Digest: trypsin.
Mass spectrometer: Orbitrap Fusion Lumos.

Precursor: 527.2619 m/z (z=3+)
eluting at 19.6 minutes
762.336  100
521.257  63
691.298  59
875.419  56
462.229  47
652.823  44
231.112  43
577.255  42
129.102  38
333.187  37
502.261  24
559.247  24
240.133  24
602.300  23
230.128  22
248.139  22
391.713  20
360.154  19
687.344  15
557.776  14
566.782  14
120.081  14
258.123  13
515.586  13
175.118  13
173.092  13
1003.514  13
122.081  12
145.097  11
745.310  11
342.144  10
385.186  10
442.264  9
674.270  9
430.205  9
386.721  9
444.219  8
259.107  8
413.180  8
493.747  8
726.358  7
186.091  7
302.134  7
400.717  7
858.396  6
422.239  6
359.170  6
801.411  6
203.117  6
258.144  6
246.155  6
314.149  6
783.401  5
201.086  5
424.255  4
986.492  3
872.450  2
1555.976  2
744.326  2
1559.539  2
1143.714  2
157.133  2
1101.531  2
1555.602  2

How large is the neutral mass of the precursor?
Take the m/z, subtract 1.00728, multiply what remains by 3, and you get 1578.764 Da.

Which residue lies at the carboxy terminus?
The residue is arginine (R).

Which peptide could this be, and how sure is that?
QFTAEKLANDESAR - 99%

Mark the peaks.
y1 +R = 175.118 | y2 +A = 246.155 | y3 +S = 333.187 | y4 +E = 462.229 | y6 +ND = 691.298 | y7 +A = 762.336 | y8 +L = 875.419 | y10^2 +EK = 566.782 | y11^2 +A = 602.300 | y12^2 +T = 652.823 | y13^2 +F = 726.358 | b5 = 577.255 | b9 = 1003.514 | b9^2 = 502.261 | y4-18 = 444.219 | y6-17 = 674.270 | y7-18 = 744.326 | y7-17 = 745.310 | y8-17 = 858.396 | y10-18^2 = 557.776 | b2-18 = 258.123 | b2-17 = 259.107 | b3-18 = 359.170 | b3-17 = 360.154 | b4-18 = 430.205 | b5-18 = 559.247 | b6-18 = 687.344 | b7-17 = 801.411 | b7-18^2 = 400.717 | b8-17 = 872.450 | b9-17 = 986.492 | b9-17^2 = 493.747 | a2 = 248.139 | parent-18^3 = 521.257 | int(TA-28) = 145.097 | int(TA) = 173.092 | int(AE) = 201.086 | int(EK-18) = 240.133 | int(EK) = 258.144 | int(TAE) = 302.134 | int(AEKL) = 442.264 | Imm-F = 120.081